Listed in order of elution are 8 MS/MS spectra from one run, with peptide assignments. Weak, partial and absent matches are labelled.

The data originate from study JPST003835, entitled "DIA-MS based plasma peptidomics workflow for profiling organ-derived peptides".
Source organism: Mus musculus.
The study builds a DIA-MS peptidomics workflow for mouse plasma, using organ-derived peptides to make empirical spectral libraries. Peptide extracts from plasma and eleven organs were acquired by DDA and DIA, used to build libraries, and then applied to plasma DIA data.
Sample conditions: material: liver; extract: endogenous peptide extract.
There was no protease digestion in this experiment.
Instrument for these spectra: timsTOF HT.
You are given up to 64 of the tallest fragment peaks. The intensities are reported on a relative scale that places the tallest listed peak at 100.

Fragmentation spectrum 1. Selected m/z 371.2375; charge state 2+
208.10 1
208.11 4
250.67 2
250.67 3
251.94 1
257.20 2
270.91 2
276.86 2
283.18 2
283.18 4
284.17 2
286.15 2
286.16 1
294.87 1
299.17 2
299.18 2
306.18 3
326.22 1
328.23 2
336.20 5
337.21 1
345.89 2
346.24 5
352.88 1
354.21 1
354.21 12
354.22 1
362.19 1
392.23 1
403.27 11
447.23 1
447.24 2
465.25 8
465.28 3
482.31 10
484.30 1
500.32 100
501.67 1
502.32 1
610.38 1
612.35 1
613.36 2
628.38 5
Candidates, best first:
* LQPGKAK	highly likely
Modified residues: none
Fragment ions:
346.24,y3
403.27,y4
500.32,y5
250.67,y5^2
628.38,y6
328.23,y3-H2O
306.18,y6-NH3^2
283.18,int. PGK
354.21,int. PGKA

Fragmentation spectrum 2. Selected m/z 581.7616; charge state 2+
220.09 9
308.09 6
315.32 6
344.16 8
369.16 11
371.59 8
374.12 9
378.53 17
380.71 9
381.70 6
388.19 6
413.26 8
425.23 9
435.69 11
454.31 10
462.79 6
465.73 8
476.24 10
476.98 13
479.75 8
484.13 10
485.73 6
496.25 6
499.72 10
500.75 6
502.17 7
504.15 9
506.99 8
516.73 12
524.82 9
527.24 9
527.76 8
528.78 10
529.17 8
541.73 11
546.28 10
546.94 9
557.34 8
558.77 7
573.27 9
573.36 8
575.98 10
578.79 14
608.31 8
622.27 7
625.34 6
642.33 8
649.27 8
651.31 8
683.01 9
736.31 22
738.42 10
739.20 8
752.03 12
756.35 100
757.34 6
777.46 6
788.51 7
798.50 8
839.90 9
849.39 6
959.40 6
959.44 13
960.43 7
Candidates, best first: not identified

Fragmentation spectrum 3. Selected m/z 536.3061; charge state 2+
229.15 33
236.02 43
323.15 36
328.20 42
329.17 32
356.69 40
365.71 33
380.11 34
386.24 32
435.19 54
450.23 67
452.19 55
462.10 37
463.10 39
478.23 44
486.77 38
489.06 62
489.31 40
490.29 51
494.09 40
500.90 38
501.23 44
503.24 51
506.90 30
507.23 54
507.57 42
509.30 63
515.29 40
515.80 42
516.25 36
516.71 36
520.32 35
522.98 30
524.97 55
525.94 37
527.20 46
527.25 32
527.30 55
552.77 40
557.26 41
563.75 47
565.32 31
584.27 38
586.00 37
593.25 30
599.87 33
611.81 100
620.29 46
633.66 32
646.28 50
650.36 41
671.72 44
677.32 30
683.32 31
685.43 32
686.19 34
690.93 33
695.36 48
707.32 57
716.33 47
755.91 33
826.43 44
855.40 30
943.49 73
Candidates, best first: no confident match

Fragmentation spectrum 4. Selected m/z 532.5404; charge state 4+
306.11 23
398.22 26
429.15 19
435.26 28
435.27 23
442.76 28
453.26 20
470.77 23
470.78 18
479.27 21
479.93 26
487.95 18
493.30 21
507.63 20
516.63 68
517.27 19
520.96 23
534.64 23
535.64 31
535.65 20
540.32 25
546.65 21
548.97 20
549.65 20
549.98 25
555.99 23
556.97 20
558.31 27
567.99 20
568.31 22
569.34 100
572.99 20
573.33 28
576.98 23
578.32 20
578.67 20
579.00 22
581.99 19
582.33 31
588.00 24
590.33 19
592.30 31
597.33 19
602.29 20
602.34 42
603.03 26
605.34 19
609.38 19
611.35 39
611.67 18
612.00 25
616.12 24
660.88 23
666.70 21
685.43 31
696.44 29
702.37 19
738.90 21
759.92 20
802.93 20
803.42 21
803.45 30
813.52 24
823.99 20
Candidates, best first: unassigned

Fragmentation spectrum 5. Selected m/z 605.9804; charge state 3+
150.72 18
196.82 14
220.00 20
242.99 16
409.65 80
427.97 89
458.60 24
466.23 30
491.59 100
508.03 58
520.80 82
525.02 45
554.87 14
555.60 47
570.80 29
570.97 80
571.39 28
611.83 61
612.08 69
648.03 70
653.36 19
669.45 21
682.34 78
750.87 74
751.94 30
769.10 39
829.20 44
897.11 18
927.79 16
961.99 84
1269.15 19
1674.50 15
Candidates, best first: no reliable match

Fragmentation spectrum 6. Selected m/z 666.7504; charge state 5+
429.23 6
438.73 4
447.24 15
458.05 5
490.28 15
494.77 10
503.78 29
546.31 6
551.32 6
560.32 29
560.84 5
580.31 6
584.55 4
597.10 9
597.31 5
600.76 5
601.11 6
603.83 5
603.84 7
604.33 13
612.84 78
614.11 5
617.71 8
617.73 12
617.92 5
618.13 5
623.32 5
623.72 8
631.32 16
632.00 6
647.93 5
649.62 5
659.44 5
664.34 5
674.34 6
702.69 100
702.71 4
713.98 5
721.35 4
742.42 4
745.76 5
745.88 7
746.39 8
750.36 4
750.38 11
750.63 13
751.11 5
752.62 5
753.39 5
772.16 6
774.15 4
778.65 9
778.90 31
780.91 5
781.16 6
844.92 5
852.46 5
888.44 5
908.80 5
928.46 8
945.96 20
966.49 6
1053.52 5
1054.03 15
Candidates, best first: unidentified

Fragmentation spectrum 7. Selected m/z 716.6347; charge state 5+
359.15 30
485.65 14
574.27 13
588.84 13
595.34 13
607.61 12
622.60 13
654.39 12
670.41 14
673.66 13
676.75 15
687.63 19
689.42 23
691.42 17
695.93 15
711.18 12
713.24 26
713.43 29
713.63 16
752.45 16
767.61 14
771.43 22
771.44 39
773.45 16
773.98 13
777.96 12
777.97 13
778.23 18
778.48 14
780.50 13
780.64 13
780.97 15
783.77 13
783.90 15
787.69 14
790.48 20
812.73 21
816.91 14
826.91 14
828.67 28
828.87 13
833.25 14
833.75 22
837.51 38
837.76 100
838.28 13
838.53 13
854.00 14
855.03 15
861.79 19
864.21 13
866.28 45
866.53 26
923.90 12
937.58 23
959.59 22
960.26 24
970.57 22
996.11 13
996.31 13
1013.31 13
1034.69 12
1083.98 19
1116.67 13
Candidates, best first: unidentified

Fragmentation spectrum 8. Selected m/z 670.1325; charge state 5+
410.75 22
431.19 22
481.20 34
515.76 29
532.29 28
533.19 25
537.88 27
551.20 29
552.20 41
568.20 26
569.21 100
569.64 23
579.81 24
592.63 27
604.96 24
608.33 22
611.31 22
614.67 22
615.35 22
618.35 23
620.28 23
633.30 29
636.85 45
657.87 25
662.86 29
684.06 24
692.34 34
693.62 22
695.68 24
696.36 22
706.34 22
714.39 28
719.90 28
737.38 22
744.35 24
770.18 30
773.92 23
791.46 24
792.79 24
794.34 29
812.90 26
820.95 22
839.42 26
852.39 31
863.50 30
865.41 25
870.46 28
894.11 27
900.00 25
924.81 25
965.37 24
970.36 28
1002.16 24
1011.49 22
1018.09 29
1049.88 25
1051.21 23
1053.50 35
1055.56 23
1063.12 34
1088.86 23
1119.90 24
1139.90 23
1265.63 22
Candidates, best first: not identified